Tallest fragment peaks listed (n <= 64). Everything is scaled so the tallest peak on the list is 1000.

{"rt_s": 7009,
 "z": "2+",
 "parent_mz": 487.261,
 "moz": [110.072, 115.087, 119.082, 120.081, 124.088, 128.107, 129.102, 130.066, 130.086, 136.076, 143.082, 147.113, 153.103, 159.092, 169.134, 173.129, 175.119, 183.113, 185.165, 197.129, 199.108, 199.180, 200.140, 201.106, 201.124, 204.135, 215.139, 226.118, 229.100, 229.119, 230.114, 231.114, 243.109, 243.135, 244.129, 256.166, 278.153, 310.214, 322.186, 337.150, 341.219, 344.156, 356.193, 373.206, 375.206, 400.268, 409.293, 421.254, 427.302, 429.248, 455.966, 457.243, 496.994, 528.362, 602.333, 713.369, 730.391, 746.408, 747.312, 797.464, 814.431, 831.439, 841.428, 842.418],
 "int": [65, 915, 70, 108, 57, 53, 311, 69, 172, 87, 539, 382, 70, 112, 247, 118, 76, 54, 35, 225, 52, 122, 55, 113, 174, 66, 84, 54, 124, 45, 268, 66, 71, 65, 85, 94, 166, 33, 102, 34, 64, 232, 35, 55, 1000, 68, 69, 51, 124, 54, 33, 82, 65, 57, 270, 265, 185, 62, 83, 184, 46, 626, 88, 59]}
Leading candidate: [+43.0058]-VTQNLPMK
Confidence: 99%
Monoisotopic mass: 972.5063 Da; Matched intensity: 62%; Cleavages seen: 6 of 7; From protein: Heterogeneous nuclear ribonucleoprotein U-like protein 2 (HNRNPUL2, Q1KMD3); Residues: 298-305; Organism: Homo sapiens
Marked peaks: 375.206 y3, 115.087 a1, 831.439 y7, 143.082 b1, 147.113 y1, 129.102 y1-H2O, 602.333 y5, 230.114 internal TQ, 713.369 y6-NH3, 344.156 internal TQN, 730.391 y6, 130.086 y1-NH3, 278.153 y2, 229.100 internal PM, 201.106 internal PM-CO, 244.129 b2, 457.243 internal TQNL, 243.109 internal QN, 226.118 b2-H2O, 356.193 internal QNL

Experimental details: Sample species: Homo sapiens. Conditions of this sample: strain: HEK293T; material: cells; method: Q Exactive, data-dependent MS/MS. Proteins were proteolysed with trypsin. Fragmentation was carried out by HCD.